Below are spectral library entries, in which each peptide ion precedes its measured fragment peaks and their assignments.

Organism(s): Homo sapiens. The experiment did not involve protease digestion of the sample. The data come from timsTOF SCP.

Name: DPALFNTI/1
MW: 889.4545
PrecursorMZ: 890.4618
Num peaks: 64
213.090 7 b(2)
233.148 8 y(2)
245.129 6
282.182 18 internal PAL
284.127 44 b(3)
303.175 6
309.154 7
327.175 8
341.194 6
352.211 6
363.167 6 internal FNT
369.212 16 a(4)
376.185 6
397.211 94 b(4)
401.218 6
401.266 8
405.214 8
416.253 11
431.219 7
448.258 9
458.246 8
467.250 7
476.250 31 y(4)-H2O
492.264 7
494.262 26 y(4)
499.257 6
502.303 6
516.279 18 a(5)
528.266 9
541.241 7
544.279 100 b(5)
589.339 24 y(5)-H2O
596.286 8
613.299 8
614.302 13
623.275 14
646.364 6
658.324 47 b(6)
661.264 6
673.322 7
689.369 8
705.380 6
706.327 6
726.348 7
731.245 6
731.390 17
741.378 6 b(7)-H2O
742.356 11 b(7)-NH3
759.367 28 b(7)
760.383 11 b(7) isotope
773.421 10
779.356 7
783.415 6
786.435 6
812.287 7
813.474 6
827.429 16
837.433 6
846.404 6
847.460 11
849.308 6
856.429 10
871.440 15
872.440 35 p-H2O
Assignment confidence: confident

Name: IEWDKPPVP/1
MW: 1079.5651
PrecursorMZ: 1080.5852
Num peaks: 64
236.114 1
243.138 3 b(2)
285.089 2
294.185 6 y(3)-H2O
316.129 1 internal EW
370.184 1
377.252 4
382.207 2
409.247 100 y(4)
412.199 2
413.183 4
422.276 2 internal KPPV
429.214 9 b(3)
431.159 2 internal EWD
503.225 1
521.278 1
523.232 1
536.360 1
537.334 14 y(5)
541.243 3
544.244 19 b(4)
547.221 2
559.249 3 internal EWDK
580.290 2
595.292 1
601.399 1
634.330 1
636.317 1
652.369 2 y(6)
653.371 4
654.326 11 b(5)-H2O
668.303 1
672.339 18 b(5)
677.400 1
691.343 1
723.357 2
725.399 1
738.332 1
745.398 2
748.391 1
751.370 3 b(6)-H2O
754.364 1
765.386 1
769.390 19 b(6)
790.223 2
806.363 1
820.436 1 y(7)-H2O
837.410 2
838.441 9 y(7)
846.435 2
853.420 2
866.447 2 b(7)
937.524 7 a(8)
949.447 2
951.482 2
953.442 1
965.519 49 b(8)
967.642 2
974.557 2
1005.520 1
1037.552 3
1053.558 2
1062.612 2
1064.511 4
Assignment confidence: confident

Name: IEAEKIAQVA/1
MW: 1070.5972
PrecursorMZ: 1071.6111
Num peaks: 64
216.100 7
311.171 5 internal AEK-H2O
313.178 9
314.176 13 b(3)
329.186 9 internal AEK
371.242 8
412.258 6 internal IAQV
415.223 13 a(4)
423.154 6
443.214 8 b(4)
456.197 5
459.242 8
485.284 6
512.357 6
513.314 14
540.342 6
546.306 6
549.233 8
560.307 7
563.323 6
571.308 35 b(5)
588.350 10
596.295 8
598.392 6
606.331 9
641.349 28
642.308 6
652.323 6
654.290 7
656.387 9
666.385 26 b(6)-H2O
684.391 100 b(6)
700.340 7
701.420 6
703.340 6
711.450 9
721.180 6
736.411 9
740.431 21 y(7)-H2O
746.373 7
750.411 8
755.433 30 b(7)
772.456 7
827.473 7
829.477 13 y(8)
840.527 9
847.446 6
851.471 8
855.506 8 a(8)
870.455 14
880.452 5
883.497 41 b(8)
923.287 7
938.589 8
957.590 9
964.551 8 b(9)-H2O
982.474 6
982.574 74 b(9)
1031.663 7
1035.510 6
1042.619 8
1052.548 8
1054.593 13 p-NH3
1073.584 14
Assignment confidence: confident

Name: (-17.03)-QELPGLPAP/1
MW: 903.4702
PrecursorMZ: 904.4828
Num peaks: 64
234.177 3
240.175 4
241.085 2 b(2)
268.168 14 internal LPG
284.163 37 y(3)
291.106 2
316.206 4
354.165 4 b(3)
358.210 2
366.224 2
379.204 2
396.193 2
397.122 3
408.264 4
423.215 3
436.258 24 internal PGLPA
437.198 3
439.042 2
441.129 3
451.218 13 b(4)
480.249 10 a(5)
490.243 3 b(5)-H2O
508.242 100 b(5)
530.126 3
534.171 2
537.302 3
540.238 3
549.171 3
550.277 2
551.319 81 y(6)
553.245 6
576.324 3
593.329 30 a(6)
600.300 2
601.231 4
617.194 2
618.232 5
621.325 30 b(6)
629.318 2
654.187 2
664.410 3 y(7)
692.425 3
701.375 3 b(7)-NH3
729.144 3
735.434 2
743.375 2
757.385 3
775.127 3
785.443 3
787.391 2
789.419 4 b(8)
802.473 2
810.563 3
830.426 2
847.297 2
860.488 4
868.265 3
869.429 4
869.546 2
885.470 3
886.453 13 p-H2O
888.400 4
888.546 2
906.376 6
Assignment confidence: confident

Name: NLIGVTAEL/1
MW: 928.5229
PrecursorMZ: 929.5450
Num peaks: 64
228.137 19 b(2)
283.180 9
311.175 11
329.188 14 internal GVTA
341.220 34 b(3)
353.226 9
371.247 10
384.228 45
396.271 11
398.242 63 b(4)
401.208 11 internal VTAE
419.233 19
424.262 15
425.255 8
429.222 10
433.233 13 y(4)
452.285 8
457.280 15
458.226 39
467.270 9
469.309 26 a(5)
470.325 17
472.243 12
480.283 12 b(5)-NH3
485.315 10
495.290 16
497.310 100 b(5)
519.220 8
528.306 11
535.291 13
538.279 16
543.307 12
552.316 16
553.320 31
568.335 10
570.299 16
580.346 23 b(6)-H2O
581.338 8 b(6)-NH3
589.324 21 y(6)
598.361 38 b(6)
613.294 17
648.274 8
651.380 17 b(7)-H2O
668.334 11
669.392 11 b(7)
670.400 23
682.367 11
685.354 22
700.332 12
702.410 28 y(7)
714.228 10
731.371 9
780.433 16 b(8)-H2O
783.414 9
798.435 72 b(8)
814.420 8
846.511 8
852.273 10
884.486 12
894.490 13
900.401 36
911.484 11
912.472 34
931.447 67
Assignment confidence: confident

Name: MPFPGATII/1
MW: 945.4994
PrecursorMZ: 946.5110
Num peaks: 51
226.122 2 internal PGA
245.130 1 internal PF
283.143 2
309.158 5
327.169 8 internal PGAT
345.193 1
357.162 2
368.234 1
373.188 2 internal FPGA
376.172 8 b(3)
394.247 1
397.229 1
399.207 1 internal PFPG
412.257 4
422.243 10
440.254 13 internal PGATI
456.223 1
458.207 2
470.243 4 internal PFPGA
473.224 4 b(4)
502.248 1 a(5)
525.285 1
525.338 1
530.241 5 b(5)
543.292 2
553.274 2
553.335 6 y(6)-H2O
554.288 3
559.325 2
569.316 2
571.346 100 y(6)
573.286 7 a(6)
587.321 3
601.283 23 b(6)
626.331 2
658.320 3
666.366 4
674.331 5 a(7)
684.317 14 b(7)-H2O
700.408 2 y(7)-H2O
702.331 21 b(7)
718.414 19 y(7)
739.409 2
769.408 1
771.387 2
787.419 7 a(8)
797.405 18 b(8)-H2O
815.422 30 b(8)
834.425 1
901.512 1
928.502 10 p-H2O
Assignment confidence: confident